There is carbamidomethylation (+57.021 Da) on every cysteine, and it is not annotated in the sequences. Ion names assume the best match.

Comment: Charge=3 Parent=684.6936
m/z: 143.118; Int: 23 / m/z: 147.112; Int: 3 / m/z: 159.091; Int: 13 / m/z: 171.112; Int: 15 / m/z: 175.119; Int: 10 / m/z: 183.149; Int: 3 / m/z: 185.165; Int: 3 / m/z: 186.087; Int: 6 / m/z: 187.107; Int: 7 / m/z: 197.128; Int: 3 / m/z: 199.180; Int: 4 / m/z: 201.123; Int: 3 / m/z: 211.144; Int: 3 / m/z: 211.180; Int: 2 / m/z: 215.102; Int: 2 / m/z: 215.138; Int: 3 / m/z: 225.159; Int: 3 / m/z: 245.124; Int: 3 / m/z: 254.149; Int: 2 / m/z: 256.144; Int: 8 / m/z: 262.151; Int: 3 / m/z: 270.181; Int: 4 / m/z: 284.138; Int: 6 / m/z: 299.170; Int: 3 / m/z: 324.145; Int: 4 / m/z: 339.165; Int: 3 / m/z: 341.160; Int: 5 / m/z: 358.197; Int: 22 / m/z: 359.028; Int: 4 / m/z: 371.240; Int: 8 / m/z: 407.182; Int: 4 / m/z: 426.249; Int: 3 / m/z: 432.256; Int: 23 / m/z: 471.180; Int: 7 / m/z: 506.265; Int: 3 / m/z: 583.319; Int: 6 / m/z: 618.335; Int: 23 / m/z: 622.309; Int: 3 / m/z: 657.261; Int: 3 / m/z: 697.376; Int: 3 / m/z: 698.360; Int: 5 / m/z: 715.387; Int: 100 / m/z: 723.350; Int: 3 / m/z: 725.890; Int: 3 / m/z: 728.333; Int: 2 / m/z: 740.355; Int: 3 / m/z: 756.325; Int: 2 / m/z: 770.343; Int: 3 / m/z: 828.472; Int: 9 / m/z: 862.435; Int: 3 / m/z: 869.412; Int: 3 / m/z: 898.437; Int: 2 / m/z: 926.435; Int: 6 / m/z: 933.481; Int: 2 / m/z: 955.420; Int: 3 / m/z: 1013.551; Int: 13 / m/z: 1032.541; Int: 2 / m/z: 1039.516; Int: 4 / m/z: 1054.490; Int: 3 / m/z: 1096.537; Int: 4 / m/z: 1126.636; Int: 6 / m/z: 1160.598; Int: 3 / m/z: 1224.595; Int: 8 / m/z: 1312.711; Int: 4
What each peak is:
| m/z | ion |
|---|---|
| 715.387 | y(6) |
| 143.118 | a(2) |
| 432.256 | y(4) |
| 618.335 | y(5) |
| 358.197 | y(6)++ |
| 171.112 | b(2) |
| 1013.551 | y(9) |
| 159.091 | immonium W |
| 175.119 | y(1) |
| 828.472 | y(7) |
| 1224.595 | b(10) |
| 256.144 | int. PW-CO |
| 471.180 | int. WM[Oxidation]H |
| 186.087 | int. GQ |
| 1126.636 | y(10) |
| 926.435 | b(7) |
| 284.138 | int. PW |
| 698.360 | y(6)-NH3 |
| 341.160 | int. PWG |
| 1039.516 | b(8) |
| 324.145 | int. HW |
| 1312.711 | y(11) |
| 1096.537 | b(9) |
| 270.181 | b(3) |
| 201.123 | int. LS |
| 740.355 | b(6) |
| 697.376 | y(6)-H2O |
| 1160.598 | b(10)-CH4SO |
| 211.144 | int. LP |
| 262.151 | y(2) |
| 299.170 | int. LGQ |
| 862.435 | b(7)-CH4SO |
| 657.261 | int. WM[Oxidation]HW |
| 183.149 | int. LP-CO |
| 245.124 | y(2)-NH3 |
| 1032.541 | b(9)-CH4SO |
| 898.437 | a(7) |
Sequence: GIVWM[Oxidation]HWLGQLPWGLSR
Probability correct: 99%
Elemental formula: C98H142N26O21S
Intensity explained: 80%
Bond coverage: 12 of 16
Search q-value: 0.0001
From protein: PTS system fructose/mannose-specific IIC component (COPRO5265_1497, B5Y675)
Position in protein: 140-156
Observed mass: 2051.059 Da
Order not shown by the fragments: G1-I2, W4-H6, G14-L15

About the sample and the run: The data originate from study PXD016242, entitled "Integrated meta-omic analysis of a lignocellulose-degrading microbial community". Experimental condition: organism: SEM1b microbial consortium (Ruminiclostridium thermocellum, Coprothermobacter proteolyticus, Methanothermobacter thermautotrophicus and others); material: cells from culture; medium: spruce cellulose medium; time: 18 h. The digest was prepared with trypsin. The measurements used Q Exactive as the mass spectrometer and HCD for fragmentation.